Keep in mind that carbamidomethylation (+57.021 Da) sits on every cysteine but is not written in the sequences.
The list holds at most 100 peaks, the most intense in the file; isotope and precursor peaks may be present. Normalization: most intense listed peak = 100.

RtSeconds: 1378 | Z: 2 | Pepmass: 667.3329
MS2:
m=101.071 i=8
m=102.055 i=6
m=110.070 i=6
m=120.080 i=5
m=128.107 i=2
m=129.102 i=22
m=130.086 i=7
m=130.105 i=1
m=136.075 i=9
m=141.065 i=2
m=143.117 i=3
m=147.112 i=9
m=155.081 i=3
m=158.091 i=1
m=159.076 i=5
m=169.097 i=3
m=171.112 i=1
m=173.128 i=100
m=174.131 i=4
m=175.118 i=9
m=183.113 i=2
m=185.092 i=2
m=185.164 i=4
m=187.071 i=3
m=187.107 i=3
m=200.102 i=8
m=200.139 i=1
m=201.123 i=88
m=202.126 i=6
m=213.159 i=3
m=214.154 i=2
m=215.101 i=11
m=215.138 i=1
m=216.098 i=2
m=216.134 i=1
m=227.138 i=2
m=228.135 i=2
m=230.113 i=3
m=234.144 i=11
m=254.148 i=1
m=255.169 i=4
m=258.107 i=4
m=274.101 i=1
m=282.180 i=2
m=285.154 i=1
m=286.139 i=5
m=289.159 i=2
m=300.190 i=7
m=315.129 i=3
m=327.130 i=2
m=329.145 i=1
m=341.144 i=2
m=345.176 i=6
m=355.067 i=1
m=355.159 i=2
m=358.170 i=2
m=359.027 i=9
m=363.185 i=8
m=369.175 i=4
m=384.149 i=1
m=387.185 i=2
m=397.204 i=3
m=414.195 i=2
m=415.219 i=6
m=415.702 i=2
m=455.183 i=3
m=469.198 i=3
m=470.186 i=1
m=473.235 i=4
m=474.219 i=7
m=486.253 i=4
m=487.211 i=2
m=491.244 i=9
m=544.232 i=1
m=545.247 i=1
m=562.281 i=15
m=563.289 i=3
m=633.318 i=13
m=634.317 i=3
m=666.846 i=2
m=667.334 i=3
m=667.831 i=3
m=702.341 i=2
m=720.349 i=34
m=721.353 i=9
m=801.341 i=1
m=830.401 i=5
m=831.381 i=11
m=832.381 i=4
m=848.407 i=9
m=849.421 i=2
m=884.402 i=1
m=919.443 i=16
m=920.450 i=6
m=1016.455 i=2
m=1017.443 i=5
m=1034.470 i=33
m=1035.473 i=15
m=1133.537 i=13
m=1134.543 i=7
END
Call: SLVDAQSAAQESK
How sure: 0.99
Also possible: none found
Formula: C54H92N16O23; Precursor error: -0.7 ppm; Explained intensity: 85%; Backbone bonds with an ion: 11 of 12; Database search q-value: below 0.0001; Protein match: TNase-like domain-containing protein (PHATRDRAFT_50440, B7GE46); Residues: 685-697; Neutral mass: 1332.651 Da; Order taken from the database: S1-L2
Peak assignments: Q immonium 101.071; E immonium 102.055; y1-H2O+ 129.102; y1-NH3+ 130.086; y1-H2O+ 13C 130.105; int. SA-H2O 141.065; y1+ 147.112; int. SA 159.076; a2+ 173.128; a2+ 13C 174.131; b2-H2O+ 183.113; int. LV-CO 185.164; int. DA 187.071; int. VD-CO 187.107; int. AQ 200.102; b2+ 201.123; b2+ 13C 202.126; int. LV 213.159; int. VD 215.101; int. QS 216.098; y2-H2O+ 216.134; int. SAA 230.113; y2+ 234.144; int. QE 258.107; b3-H2O+ 282.180; int. VDA 286.139; b3+ 300.190; int. DAQ 315.129; int. AQE 329.145; y3-H2O+ 345.176; int. AQSA 358.170; y3+ 363.185; b4-H2O+ 397.204; int. VDAQ 414.195; b4+ 415.219; y8-H2O++ 415.702; y4-H2O+ 473.235; y4-NH3+ 474.219; b5+ 486.253; y4+ 491.244; y5+ 562.281; y5+ 13C 563.289; y6+ 633.318; y6+ 13C 634.317; precursor++ 667.334; precursor++ 13C 667.831; y7-H2O+ 702.341; y7+ 720.349; y7+ 13C 721.353; y8-H2O+ 830.401; y8-NH3+ 831.381; y8-NH3+ 13C 832.381; y8+ 848.407; y9+ 919.443; y9+ 13C 920.450; y10-H2O+ 1016.455; y10-NH3+ 1017.443; y10+ 1034.470; y10+ 13C 1035.473; y11+ 1133.537; y11+ 13C 1134.543

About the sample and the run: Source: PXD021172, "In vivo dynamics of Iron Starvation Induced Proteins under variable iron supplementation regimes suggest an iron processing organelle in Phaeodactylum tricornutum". In terms of species, the sample is from Phaeodactylum tricornutum. Sample conditions: material: cells. The proteins were cleaved with trypsin. The instrument in this experiment was Q Exactive Plus.